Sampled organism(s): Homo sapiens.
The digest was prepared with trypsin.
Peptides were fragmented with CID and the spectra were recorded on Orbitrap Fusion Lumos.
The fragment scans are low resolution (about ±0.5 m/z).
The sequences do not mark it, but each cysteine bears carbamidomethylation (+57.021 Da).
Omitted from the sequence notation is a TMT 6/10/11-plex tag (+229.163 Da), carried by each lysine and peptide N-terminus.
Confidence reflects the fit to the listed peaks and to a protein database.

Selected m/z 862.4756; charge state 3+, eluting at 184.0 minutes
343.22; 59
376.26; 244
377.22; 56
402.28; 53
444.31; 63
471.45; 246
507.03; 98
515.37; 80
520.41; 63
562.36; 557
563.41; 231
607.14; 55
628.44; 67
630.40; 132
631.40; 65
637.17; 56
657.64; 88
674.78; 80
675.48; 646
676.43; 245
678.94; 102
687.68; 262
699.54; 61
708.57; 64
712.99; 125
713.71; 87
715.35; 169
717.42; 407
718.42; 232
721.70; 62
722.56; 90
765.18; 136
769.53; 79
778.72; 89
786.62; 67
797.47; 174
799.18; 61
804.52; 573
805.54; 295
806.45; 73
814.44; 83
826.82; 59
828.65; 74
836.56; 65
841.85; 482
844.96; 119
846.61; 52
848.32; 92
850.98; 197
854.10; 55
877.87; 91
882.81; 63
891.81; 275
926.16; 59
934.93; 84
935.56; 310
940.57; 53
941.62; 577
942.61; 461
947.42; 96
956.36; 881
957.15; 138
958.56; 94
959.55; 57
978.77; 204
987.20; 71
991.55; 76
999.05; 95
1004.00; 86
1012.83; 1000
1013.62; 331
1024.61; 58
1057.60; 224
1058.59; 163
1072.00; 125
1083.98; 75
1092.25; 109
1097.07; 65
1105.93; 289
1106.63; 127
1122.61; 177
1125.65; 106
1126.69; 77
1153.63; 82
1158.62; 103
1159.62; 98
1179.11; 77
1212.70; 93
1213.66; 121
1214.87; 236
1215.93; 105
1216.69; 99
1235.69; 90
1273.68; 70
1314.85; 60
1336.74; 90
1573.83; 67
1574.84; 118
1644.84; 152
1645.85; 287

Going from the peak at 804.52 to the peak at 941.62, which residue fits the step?
Gap: 137.10 | Match: histidine (H) | Residue mass: 137.06

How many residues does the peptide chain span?
19 amino acid residues.

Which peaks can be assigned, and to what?
343.22 = b1, 376.26 = y1, 377.22 = y1 M+1, 444.31 = b2, 471.45 = y5(2+), 507.03 = y6(2+), 562.36 = y2, 563.41 = y2 M+1, 630.40 = b3, 631.40 = b3 M+1, 657.64 = y9(2+), 675.48 = y3, 676.43 = y3 M+1, 687.68 = b11(2+), 717.42 = b4, 718.42 = b4 M+1, 765.18 = y11(2+), 804.52 = y4, 805.54 = y4 M+1, 814.44 = b5 or y12(2+), 891.81 = b15(2+), 926.16 = y15-H2O(2+), 934.93 = y15(2+), 940.57 = b7-H2O, 941.62 = y5, 956.36 = b16(2+), 958.56 = b7, 959.55 = b7 M+1, 978.77 = y16(2+), 1012.83 = b17(2+), 1057.60 = b8, 1058.59 = b8 M+1, 1072.00 = y17(2+), 1105.93 = b18(2+), 1125.65 = y7, 1126.69 = y7 M+1, 1158.62 = b9, 1212.70 = y8, 1573.83 = b13, 1644.84 = b14

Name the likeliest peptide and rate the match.
1) LTWSPGSVTNTSLAHELWK, confident, 99%

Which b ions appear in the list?
b1, b2, b3, b4, b7, b8, b9, b11, b13, b14, b15, b16, b17 and b18.

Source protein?
Trinucleotide repeat-containing gene 6A protein (TNRC6A, Q8NDV7), residues 1701 to 1719.

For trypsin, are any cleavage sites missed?
No missed sites.